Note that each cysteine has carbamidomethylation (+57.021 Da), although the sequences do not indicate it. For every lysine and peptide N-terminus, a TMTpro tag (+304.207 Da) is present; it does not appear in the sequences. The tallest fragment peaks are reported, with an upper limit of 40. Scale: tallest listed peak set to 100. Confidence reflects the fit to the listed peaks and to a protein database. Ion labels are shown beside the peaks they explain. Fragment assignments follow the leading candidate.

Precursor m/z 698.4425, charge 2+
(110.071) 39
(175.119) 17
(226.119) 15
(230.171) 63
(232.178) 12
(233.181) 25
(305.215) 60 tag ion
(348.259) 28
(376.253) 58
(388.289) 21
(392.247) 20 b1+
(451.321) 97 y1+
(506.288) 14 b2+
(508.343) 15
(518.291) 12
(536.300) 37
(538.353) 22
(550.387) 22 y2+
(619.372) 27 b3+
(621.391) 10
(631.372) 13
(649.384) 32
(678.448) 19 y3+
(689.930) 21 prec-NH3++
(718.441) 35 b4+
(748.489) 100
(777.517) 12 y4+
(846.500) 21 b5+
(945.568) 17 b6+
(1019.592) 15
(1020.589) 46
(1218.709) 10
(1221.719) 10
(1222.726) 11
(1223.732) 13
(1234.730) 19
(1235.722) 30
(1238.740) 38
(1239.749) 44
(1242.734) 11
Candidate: SNLVQVK, very high, 99%
Theoretical neutral mass: 1394.8742 Da; Mass error: -2.7 ppm; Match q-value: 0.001; From protein: Zinc finger and BTB domain-containing protein 18 (ZBTB18, Q99592); Location: 267-273; Taxon: Homo sapiens; Observed mass: 1394.870 Da; Residues whose order the peaks leave open: none

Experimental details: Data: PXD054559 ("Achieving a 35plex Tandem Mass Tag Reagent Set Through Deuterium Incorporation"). Species of origin: Homo sapiens. Enzyme: trypsin. Method used for fragmentation: HCD.